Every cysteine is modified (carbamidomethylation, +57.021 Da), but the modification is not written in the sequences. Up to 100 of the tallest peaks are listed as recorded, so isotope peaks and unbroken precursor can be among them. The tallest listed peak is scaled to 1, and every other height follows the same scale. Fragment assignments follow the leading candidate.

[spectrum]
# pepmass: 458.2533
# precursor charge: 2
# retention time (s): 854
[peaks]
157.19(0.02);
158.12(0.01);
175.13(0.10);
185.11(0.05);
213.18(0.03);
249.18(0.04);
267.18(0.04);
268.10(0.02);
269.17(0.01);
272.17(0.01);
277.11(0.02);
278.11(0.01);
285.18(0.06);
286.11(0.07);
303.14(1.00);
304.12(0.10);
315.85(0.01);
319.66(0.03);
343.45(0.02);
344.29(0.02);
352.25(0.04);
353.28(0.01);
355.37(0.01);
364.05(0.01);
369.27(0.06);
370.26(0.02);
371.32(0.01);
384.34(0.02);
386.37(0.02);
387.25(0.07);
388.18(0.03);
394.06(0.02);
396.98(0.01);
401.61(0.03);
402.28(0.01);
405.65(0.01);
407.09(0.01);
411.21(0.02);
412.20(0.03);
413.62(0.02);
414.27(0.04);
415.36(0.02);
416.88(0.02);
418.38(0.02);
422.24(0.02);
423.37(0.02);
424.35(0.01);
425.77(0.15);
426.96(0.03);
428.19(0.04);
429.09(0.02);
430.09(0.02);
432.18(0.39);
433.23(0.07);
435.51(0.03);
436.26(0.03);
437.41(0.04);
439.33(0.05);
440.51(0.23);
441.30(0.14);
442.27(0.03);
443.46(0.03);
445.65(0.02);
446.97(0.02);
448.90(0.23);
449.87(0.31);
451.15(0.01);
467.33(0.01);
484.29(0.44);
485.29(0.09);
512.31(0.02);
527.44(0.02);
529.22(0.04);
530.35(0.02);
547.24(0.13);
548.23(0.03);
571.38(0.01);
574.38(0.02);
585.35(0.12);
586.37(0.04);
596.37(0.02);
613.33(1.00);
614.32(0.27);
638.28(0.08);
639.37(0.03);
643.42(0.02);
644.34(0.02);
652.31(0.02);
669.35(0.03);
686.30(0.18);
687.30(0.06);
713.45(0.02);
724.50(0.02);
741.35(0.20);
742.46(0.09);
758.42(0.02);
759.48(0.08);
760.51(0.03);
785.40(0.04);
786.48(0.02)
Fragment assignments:
y1: 175.13
y2: 303.14
y3: 432.18
y4: 547.24
b2: 213.18
b3: 369.27
b4: 484.29
b5: 613.33
b6: 741.35
y2-H2O: 285.18
y2-NH3: 286.11
y4-H2O: 529.22
y5-NH3: 686.30
y6-NH3: 785.40
b5-NH3: 596.37
a2: 185.11
a5: 585.35
y3 iso1: 433.23
b4 iso1: 485.29
y4 iso1: 548.23
b5 iso1: 614.32
y5-NH3 iso1: 687.30
b6 iso1: 742.46
y6-NH3 iso1: 786.48
Peptide call: LVRDEQR (prob. 98%)
Share of listed intensity explained: 61% | Cleavages seen: 5 of 6 | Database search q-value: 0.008 | Neutral mass: 914.492 Da | Order not fixed by the main ion series: L1-V2

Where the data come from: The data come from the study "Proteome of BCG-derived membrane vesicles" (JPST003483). Material from Mycobacterium tuberculosis variant bovis BCG was analysed. The proteomes of membrane vesicles (extracellular vesicles) from Mycobacterium bovis BCG were compared between two culture conditions: static culture in Sauton's medium, used for vaccine production, and planktonic culture in Mueller-Hinton II broth. Two samples came from each condition. Sample conditions: strain: BCG; material: membrane vesicles; extract: SDS-PAGE in-gel tryptic digest. Protease used: trypsin. Source instrument: LTQ Orbitrap Velos Pro. Fragment masses are of low resolution, good to about 0.5 m/z.